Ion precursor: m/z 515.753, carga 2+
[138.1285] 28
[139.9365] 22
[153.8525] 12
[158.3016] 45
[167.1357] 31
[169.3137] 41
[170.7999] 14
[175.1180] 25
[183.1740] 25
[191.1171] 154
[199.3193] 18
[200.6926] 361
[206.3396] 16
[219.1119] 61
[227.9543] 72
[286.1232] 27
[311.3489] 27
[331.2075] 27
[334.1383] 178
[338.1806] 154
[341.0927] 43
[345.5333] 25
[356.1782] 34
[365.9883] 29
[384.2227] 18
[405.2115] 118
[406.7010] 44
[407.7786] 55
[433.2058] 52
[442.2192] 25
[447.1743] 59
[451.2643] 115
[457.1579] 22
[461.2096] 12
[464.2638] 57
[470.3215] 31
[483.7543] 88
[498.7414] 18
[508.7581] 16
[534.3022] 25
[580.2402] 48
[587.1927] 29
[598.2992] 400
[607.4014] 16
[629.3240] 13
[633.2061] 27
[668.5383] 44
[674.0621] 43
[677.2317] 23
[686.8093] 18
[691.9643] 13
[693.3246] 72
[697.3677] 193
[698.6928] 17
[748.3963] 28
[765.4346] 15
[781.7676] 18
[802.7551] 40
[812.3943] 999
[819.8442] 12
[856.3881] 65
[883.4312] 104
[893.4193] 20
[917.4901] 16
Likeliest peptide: FADVM(+15.99)IYR (0.99)
PTMs: oxidation on M5 | Formula: C47H71N11O13S | Theoretical neutral mass: 1029.4954 Da | Explained intensity: 66% | Backbone bonds with an ion: 7 of 7 | Neutral mass: 1029.491 Da | Residues the ladder does not order: none
Labelled peaks: 175.1180 y1 | 191.1171 a2 | 219.1119 b2 | 334.1383 b3 | 338.1806 y2 | 405.2115 a4 | 406.7010 y6^2 | 433.2058 b4 | 442.2192 y7^2 | 451.2643 y3 | 483.7543 p-CH4SO^2 | 534.3022 y4-CH4SO | 580.2402 b5 | 598.2992 y4 | 629.3240 b6-CH4SO | 693.3246 b6 | 697.3677 y5 | 748.3963 y6-CH4SO | 812.3943 y6 | 856.3881 b7 | 883.4312 y7

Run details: Sample organism: Bombyx mori. Digestion protease: trypsin. Recorded on LTQ Orbitrap.